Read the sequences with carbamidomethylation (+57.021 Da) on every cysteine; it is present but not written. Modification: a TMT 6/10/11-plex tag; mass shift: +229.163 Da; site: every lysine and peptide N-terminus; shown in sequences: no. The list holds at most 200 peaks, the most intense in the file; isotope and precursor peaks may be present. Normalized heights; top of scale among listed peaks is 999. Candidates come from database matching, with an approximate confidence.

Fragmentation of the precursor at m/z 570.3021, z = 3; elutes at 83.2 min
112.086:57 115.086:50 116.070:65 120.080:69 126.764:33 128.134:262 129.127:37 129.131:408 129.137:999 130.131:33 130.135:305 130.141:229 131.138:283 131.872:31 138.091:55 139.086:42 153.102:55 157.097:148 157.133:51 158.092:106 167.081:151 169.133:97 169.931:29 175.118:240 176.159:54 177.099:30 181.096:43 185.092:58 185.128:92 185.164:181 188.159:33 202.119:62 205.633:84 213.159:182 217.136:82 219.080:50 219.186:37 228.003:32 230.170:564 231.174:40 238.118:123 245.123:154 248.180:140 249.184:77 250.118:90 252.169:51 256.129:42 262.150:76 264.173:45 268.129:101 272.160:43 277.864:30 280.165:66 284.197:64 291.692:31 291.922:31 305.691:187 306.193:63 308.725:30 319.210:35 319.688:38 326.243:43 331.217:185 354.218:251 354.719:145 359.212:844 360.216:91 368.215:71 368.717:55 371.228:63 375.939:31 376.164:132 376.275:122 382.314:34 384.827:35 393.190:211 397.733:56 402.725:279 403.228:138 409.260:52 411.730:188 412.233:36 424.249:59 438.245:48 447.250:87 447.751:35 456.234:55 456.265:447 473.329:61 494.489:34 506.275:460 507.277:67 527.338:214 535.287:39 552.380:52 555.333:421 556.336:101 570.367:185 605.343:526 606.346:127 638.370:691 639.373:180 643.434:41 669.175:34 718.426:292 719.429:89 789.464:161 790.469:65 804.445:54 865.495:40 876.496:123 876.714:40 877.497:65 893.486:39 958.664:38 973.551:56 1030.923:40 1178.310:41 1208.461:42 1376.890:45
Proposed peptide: EPVT(ph)PSALVLMSR 99%
PTMs: phosphorylation on T4
Chemical formula: C69[13C]4H127N17[15N]O24PS
Calculated monoisotopic mass: 1707.8833 Da
Precursor error: +0.7 ppm
Bonds covered: 12 of 12
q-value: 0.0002
Measured neutral mass: 1707.884 Da
Stretches of unproven order: none
Marked peaks:
imm R-17: 112.086
reporter: 128.134
reporter: 129.127
reporter: 129.131
reporter: 129.137
reporter: 130.131
reporter: 130.135
reporter: 130.141
reporter: 131.138
int. PS-28: 157.097
int. AL-28: 157.133
y1-17: 158.092
int. PS-18: 167.081
y1: 175.118
int. PS: 185.092
int. AL: 185.128
int. LV-28: 185.164
int. LV: 213.159
int. MS: 219.080
cleaved tag: 230.170
cleaved tag iso1: 231.174
int. PSA-18: 238.118
y2-17: 245.123
int. PSA: 256.129
y2: 262.150
int. SAL: 272.160
int. ALV: 284.197
int. LVL: 326.243
a1: 331.217
b1: 359.212
b1 iso1: 360.216
int. SALV: 371.228
y3-17: 376.164
y3: 393.190
b2: 456.265
y4: 506.275
y4 iso1: 507.277
a3: 527.338
b3: 555.333
b3 iso1: 556.336
y5: 605.343
y5 iso1: 606.346
b4-98: 638.370
b4-98 iso1: 639.373
y6: 718.426
y6 iso1: 719.429
y7: 789.464
y7 iso1: 790.469
y8: 876.496
y8 iso1: 877.497
b7-98: 893.486
y9: 973.551

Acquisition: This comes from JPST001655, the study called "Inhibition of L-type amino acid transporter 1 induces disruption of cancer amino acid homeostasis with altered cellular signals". The sample under study is from Homo sapiens. The protein sample was treated with trypsin for digestion. Instrument for these spectra: Q Exactive.